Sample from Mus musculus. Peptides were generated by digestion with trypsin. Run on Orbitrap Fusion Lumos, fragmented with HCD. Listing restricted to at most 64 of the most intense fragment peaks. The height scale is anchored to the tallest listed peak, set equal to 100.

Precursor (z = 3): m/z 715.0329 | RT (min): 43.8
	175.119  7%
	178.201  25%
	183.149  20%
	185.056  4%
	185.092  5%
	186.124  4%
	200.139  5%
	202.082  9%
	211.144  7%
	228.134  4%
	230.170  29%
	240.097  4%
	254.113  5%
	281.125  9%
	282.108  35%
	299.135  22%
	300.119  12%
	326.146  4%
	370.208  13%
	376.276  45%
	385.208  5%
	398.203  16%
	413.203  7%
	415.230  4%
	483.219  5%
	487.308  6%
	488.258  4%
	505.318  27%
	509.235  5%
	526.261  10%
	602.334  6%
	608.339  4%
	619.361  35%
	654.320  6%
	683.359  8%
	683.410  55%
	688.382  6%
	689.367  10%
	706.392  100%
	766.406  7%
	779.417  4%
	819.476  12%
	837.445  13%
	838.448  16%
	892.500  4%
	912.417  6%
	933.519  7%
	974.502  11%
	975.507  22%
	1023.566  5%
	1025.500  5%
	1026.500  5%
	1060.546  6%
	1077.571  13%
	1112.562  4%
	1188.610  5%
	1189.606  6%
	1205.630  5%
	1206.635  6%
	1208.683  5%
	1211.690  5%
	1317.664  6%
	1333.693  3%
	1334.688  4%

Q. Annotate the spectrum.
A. 376.276 y1 +K[+229.1629], 505.318 y2 +E, 619.361 y3 +N, 706.392 y4 +S, 819.476 y5 +I, 933.519 y6 +N, 1077.571 y8 +GS, 1205.630 y9 +Q, 1333.693 y10 +Q, 300.119 b3 +DSP, 413.203 b4 +L, 487.308 y2-H2O, 602.334 y3-NH3, 688.382 y4-H2O, 689.367 y4-NH3, 1060.546 y8-NH3, 1188.610 y9-NH3, 185.056 b2-H2O, 282.108 b3-H2O, 385.208 a4, 183.149 int. PL-CO, 185.092 int. SP, 200.139 int. VQ-CO, 202.082 int. SN, 211.144 int. PL, 228.134 int. VQ, 281.125 int. PSN-H2O, 299.135 int. PSN, 398.203 int. PSNV, 526.261 int. PSNVQ, 608.339 int. PLPSNV, 654.320 int. PSNVQQ, 230.170 cleaved tag, 1189.606 y9-NH3 iso1, 1206.635 y9 iso1, 1334.688 y10 iso1

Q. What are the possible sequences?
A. {"DSPLPSNVQQGSNISNEK[+229.1629]": "99%"}

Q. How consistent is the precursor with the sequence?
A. The calculated m/z is 715.0325, so the error is +0.6 ppm.